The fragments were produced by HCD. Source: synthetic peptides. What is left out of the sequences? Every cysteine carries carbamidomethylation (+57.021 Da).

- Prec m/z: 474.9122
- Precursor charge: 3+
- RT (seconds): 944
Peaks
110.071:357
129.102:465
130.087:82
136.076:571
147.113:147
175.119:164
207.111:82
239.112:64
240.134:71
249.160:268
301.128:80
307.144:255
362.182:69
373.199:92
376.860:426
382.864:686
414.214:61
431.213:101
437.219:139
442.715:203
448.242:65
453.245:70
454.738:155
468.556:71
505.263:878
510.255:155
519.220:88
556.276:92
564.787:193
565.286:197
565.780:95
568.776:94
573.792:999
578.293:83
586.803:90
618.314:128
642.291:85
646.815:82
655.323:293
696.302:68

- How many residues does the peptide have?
  Residues: 11.

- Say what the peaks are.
  175.119 is y_1, 454.738 is y_7 2+, 505.263 is y_8 2+, 573.792 is y_9 2+, 382.864 is y_9 3+, 655.323 is y_10 2+, 414.214 is b_3, 564.787 is y_9-H2O 2+, 646.815 is y_10-NH3 2+, 437.219 is b_7-H2O 2+, 249.160 is a_2, 239.112 is internal-HT, 301.128 is internal-YH, 110.071 is imm(H), 136.076 is imm(Y), 565.286 is y_9-H2O 2+ isotope

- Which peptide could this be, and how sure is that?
  LYHTNYVRNSR
Conf.: firm
Lower-ranked matches: none close